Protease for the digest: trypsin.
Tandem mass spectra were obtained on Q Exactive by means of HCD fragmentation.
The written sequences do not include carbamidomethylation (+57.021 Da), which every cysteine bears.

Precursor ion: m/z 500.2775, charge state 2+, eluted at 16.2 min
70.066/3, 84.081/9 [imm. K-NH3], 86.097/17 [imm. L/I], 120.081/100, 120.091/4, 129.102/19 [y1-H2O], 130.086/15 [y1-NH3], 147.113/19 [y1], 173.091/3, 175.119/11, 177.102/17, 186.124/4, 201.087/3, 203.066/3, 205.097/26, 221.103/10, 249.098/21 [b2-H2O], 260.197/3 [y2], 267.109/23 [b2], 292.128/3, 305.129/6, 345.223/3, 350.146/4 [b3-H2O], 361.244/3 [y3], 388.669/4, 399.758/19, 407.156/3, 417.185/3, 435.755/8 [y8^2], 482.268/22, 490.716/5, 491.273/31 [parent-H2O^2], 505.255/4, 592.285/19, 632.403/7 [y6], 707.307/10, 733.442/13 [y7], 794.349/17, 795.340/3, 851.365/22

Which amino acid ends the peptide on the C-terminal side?
It is lysine (K).

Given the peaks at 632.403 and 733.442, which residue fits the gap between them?
A gap of 101.039 fits threonine (T), residue mass 101.048.

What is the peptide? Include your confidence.
EHTGTLTIK
Estimated probability: 99%

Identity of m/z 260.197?
The identity of the m/z 260.197 peak is y2: the last 2 residues (IK), charge 1+.